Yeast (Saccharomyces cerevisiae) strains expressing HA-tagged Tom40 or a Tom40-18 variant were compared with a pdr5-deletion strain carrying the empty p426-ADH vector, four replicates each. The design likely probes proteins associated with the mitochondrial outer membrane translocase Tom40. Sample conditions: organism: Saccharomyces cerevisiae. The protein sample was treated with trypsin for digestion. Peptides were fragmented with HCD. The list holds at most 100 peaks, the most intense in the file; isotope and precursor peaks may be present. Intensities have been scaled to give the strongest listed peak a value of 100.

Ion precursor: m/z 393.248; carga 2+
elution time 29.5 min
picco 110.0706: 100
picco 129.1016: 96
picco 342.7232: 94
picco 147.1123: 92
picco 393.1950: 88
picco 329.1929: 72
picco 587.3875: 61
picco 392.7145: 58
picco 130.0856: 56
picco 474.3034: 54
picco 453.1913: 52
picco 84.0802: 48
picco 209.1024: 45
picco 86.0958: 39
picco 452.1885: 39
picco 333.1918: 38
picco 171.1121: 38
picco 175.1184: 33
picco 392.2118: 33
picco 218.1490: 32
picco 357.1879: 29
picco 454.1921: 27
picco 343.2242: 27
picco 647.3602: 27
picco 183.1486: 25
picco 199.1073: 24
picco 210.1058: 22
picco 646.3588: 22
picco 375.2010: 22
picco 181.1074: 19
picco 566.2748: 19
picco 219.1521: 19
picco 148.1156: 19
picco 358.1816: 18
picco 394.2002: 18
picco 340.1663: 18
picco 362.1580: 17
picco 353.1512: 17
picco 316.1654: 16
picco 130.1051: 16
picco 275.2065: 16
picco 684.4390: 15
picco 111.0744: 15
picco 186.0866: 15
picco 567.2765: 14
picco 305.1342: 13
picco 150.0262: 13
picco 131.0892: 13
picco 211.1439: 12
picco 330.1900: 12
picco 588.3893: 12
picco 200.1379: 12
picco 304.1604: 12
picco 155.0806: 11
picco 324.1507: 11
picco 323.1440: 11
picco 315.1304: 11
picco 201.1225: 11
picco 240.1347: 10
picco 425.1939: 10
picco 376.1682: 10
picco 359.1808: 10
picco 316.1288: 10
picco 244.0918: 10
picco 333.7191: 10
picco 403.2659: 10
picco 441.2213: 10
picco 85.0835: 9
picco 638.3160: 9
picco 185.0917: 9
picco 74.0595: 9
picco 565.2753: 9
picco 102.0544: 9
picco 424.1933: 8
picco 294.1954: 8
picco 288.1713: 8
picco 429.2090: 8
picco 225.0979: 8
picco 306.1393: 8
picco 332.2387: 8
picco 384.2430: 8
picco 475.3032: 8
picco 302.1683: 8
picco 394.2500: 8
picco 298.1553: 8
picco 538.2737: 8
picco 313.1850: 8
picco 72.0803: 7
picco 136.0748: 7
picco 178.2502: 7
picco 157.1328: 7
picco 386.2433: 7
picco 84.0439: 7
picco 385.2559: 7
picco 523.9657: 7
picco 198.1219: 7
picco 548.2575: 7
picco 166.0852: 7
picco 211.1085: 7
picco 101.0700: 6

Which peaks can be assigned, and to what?
ion	m/z
y1 +K	147.11
y2 +K	275.21
y3 +Q	403.27
y4 +A	474.30
y5 +L	587.39
y5++	294.20
y6 +P	684.44
y6++	342.72
b2 +TP	199.11
y1-H2O	129.10
y1-NH3	130.09
y3-H2O	385.26
y3-NH3	386.24
a1	74.06
a2	171.11
p-H2O++	384.24
int(LAQ)	313.19
Imm-Q-NH3	84.04
Imm-K-NH3	84.08
Imm-L/I	86.10
Imm-Q	101.07
Imm-K-NH3 M+1	85.08
y1-H2O M+1	130.11
y1-NH3 M+1	131.09
y1 M+1	148.12
y6++ M+1	343.22
y4 M+1	475.30
y5 M+1	588.39

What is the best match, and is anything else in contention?
TPLAQKK, probability 0.99

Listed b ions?
b2.